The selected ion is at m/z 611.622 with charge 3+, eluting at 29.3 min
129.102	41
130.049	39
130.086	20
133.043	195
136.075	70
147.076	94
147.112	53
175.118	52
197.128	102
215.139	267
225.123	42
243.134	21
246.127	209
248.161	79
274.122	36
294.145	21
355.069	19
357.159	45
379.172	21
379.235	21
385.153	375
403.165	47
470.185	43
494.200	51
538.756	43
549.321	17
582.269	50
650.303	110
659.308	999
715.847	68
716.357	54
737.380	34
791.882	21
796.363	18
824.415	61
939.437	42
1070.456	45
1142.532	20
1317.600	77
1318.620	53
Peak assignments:
| m/z | ion |
|---|---|
| 147.112 | y1 +K |
| 248.161 | y2 +T |
| 549.321 | y5 +STL |
| 737.380 | y7 +GM |
| 824.415 | y8 +S |
| 939.437 | y9 +D |
| 538.756 | y10^2+ +H |
| 582.269 | y11^2+ +S |
| 1317.600 | y13 +PG |
| 659.308 | y13^2+ |
| 715.847 | y14^2+ +I |
| 243.134 | b2 +EI |
| 403.165 | b3 +C[Carbamidomethyl] |
| 129.102 | y1-H2O |
| 130.086 | y1-NH3 |
| 650.303 | y13-H2O^2+ |
| 225.123 | b2-H2O |
| 385.153 | b3-H2O |
| 215.139 | a2 |
| 246.127 | internal IC[Carbamidomethyl]-CO |
| 274.122 | internal IC[Carbamidomethyl] |
| 379.172 | internal PGSH |
| 494.200 | internal PGSHD |
| 133.043 | C(cam) immonium |
Possible sequences:
1. EIC[Carbamidomethyl]IPGSHDSGMSTLTK, probability 0.99
Modified residues: carbamidomethylation on C3 | Protein's organism: Nezara viridula | Neutral mass: 1831.844 Da | Stretches of unproven order: E1-I2, P5-G6, G11-M12, S13-L15

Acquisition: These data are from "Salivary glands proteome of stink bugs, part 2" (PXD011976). Organism(s): Nezara viridula. Conditions of this sample: material: salivary glands; sex and stage: mature female; extract: soluble protein extract, trypsin digest. Enzyme used for proteolysis: trypsin. Run on Q Exactive Plus.